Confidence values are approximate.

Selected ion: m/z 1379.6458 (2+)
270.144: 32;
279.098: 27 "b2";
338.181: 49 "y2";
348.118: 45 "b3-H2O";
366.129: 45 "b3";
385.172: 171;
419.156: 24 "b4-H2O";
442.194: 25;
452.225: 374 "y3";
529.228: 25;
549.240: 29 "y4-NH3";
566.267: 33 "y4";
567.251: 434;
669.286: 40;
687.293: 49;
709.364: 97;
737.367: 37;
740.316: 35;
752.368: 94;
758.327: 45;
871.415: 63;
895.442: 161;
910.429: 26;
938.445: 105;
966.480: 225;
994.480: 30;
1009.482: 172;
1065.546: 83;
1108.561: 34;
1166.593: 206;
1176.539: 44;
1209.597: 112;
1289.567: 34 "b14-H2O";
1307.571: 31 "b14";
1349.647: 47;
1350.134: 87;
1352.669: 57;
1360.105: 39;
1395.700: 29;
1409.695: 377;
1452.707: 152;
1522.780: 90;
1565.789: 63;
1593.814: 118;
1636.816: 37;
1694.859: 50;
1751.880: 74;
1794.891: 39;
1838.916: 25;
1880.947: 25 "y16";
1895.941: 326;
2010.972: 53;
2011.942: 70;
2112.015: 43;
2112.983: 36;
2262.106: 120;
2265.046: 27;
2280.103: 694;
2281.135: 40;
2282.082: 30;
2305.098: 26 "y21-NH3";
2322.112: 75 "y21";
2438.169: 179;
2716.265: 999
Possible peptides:
1. YDSAPATDGSGTALGWTVAWK[+57.0215]NNYR (speculative, 30%)
2. something unlisted (fair, 70%)
Measured neutral mass: 2757.277 Da

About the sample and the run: Species: Pseudomonas aeruginosa BWHPSA046. The sample: strain: PAO1; material: total cell lysate; extract: streptavidin enrichment of desthiobiotin-clicked proteins. Digestion was done with trypsin. Recorded on Q Exactive Plus. Multiply charged fragments may be listed at their singly charged m/z, since the data were charge-deconvoluted.